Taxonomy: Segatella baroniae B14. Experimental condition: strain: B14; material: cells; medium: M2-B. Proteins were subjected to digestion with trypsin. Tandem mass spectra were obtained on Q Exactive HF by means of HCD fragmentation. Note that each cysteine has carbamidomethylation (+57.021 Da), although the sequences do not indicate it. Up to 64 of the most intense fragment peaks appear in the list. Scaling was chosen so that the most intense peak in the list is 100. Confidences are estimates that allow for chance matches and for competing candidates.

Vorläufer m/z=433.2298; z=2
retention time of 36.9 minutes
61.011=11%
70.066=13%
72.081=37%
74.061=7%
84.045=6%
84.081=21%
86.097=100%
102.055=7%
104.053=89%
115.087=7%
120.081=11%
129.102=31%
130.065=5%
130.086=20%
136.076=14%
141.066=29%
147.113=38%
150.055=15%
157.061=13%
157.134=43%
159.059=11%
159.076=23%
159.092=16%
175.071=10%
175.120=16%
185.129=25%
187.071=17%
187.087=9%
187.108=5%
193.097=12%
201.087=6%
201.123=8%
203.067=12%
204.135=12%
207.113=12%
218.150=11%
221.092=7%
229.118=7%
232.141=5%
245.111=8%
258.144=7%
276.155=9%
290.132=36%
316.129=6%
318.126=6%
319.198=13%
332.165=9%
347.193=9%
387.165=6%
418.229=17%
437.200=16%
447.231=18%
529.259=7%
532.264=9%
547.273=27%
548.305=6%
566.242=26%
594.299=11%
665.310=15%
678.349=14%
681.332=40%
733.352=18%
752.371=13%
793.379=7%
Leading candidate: LASFTNGR, 0.99
Mods: none; Elemental formula: C37H60N12O12; Theoretical neutral mass: 864.4454 Da; Precursor mass error: -0.4 ppm; Explained intensity: 27%; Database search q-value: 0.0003; Source protein: Acetylornithine transaminase (PBR_2323, D8DU52); Species: Segatella baroniae; Precursor neutral mass: 864.445 Da; Order taken from the database: T5-N6
Peak assignments: imm. L/I = 86.097 | a2 = 157.134 | y6 = 681.332 | b2 = 185.129 | y4 = 447.231 | y1 = 175.120 | y7 = 752.371 | imm. F = 120.081 | y5 = 594.299 | y6-H2O^2 = 332.165 | imm. T = 74.061 | y2 = 232.141
Likely also present: MWEAAEK (2+), giving y1 = 147.113 | y2 = 276.155 | b2 = 318.126 | y3 = 347.193 | y4 = 418.229 | y5 = 547.273 | y6 = 733.352